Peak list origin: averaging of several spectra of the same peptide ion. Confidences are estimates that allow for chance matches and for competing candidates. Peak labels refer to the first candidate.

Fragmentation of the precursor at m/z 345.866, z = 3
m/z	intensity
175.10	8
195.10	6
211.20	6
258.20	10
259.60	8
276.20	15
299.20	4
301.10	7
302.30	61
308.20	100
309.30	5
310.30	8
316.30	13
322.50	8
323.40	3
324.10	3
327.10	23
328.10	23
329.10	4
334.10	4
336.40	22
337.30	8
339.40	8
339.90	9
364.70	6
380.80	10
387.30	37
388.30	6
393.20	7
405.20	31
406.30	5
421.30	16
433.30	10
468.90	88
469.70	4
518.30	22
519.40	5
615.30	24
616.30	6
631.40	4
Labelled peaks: y2 +EK at 276.20 | y3 +E at 405.20 | y5 +PI at 615.30 | y6++ +I at 364.70 | y7++ +H at 433.30 | y8++ +A at 468.90 | b4 at 421.30 | b4++ at 211.20 | b6 +PI at 631.40 | b6++ at 316.30 | b7++ +E at 380.80 | y2-H2O at 258.20 | y4++ or b5++ at 259.60 | b3 or y5++ at 308.20 | y4 or b5 at 518.30 | p-H2O+++ at 339.90 | y3 13C at 406.30 | y5 13C at 616.30
Best match: VAHIPIEEK (secure, 99%)
Chemical formula: C47H78N12O14; Calculated monoisotopic mass: 1034.5760 Da; Organism: Schizosaccharomyces pombe; Order taken from the database: P5-I6, E8-K9

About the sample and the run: In terms of species, the sample is from Schizosaccharomyces pombe. Ions fragmented via CID. Low-resolution MS/MS; allow 0.5 m/z on fragment masses.